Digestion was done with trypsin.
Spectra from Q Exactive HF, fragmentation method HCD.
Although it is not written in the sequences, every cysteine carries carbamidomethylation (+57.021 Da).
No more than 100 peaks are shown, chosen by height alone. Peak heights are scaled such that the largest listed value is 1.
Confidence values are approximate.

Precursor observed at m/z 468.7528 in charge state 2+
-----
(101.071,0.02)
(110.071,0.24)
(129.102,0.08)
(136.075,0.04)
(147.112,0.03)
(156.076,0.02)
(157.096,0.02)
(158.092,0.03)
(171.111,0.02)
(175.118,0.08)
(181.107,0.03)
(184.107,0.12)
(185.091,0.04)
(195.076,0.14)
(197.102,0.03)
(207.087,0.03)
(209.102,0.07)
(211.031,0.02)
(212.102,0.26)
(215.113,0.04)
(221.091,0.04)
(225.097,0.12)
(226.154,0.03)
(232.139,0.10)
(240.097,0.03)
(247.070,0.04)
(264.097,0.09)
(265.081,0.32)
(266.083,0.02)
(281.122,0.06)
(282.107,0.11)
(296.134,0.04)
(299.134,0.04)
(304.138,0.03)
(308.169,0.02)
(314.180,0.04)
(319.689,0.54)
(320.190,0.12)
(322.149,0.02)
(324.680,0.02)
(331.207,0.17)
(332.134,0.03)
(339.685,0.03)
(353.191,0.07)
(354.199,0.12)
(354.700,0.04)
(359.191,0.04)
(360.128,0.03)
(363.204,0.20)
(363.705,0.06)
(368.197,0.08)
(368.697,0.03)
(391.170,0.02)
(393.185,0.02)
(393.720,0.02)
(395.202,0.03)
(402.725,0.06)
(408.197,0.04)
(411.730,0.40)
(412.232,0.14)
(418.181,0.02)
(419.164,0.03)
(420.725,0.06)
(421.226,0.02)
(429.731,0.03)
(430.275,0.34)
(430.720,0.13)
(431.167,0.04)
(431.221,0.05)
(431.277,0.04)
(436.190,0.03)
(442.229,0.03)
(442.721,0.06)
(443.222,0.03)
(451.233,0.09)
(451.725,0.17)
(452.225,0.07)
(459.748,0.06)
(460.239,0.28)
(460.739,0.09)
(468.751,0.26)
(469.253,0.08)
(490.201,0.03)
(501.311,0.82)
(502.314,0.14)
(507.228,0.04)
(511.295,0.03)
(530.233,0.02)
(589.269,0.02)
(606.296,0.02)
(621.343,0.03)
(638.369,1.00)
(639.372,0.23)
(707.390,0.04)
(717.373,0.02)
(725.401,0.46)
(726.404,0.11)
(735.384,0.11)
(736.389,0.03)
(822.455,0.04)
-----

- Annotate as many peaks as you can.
  638.369: y6, 501.311: y5, 319.689: y6++, 725.401: y7, 411.730: y8++, 430.275: y4, 460.239: p-NH3++, 468.751: p++, 212.102: b2, 110.071: imm(H), 639.372: y6 isotope, 363.204: y7++, 331.207: y3, 412.232: y8++ isotope, 195.076: b2-NH3, 502.314: y5 isotope, 354.199: y7-H2O++, 225.097: internal-SH, 184.107: a2, 320.190: y6++ isotope, 282.107: b3-NH3, 726.404: y7 isotope, 232.139: y2, 460.739: p-NH3++ isotope, 175.118: y1, 469.253: p++ isotope, 129.102: internal-VG-CO, 209.102: internal-HA, 281.122: b3-H2O, 402.725: y8-H2O++, 459.748: p-H2O++, 363.705: y7++ isotope, 822.455: y8, 707.390: y7-H2O, 408.197: a4, 215.113: y2-NH3, 299.134: b3, 314.180: y3-NH3, 507.228: b5, 185.091: internal-PS, 354.700: y7-H2O++ isotope, 296.134: internal-SHA, 207.087: internal-SH-H2O, 158.092: y1-NH3, 395.202: internal-SHAV, 419.164: b4-NH3, 621.343: y6-NH3, 490.201: b5-NH3, 197.102: internal-SH-CO, 181.107: internal-HA-CO, 304.138: internal-PSH-H2O, 436.190: b4, 606.296: b6, 393.185: internal-PSHA, 171.111: internal-AV, 418.181: b4-H2O, 157.096: internal-VG, 322.149: internal-PSH, 589.269: b6-NH3, 308.169: internal-HAV

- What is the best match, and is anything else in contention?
  NPSHAVVGR
P(correct): 0.99

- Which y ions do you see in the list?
  y1, y2, y3, y4, y5, y6, y7 and y8.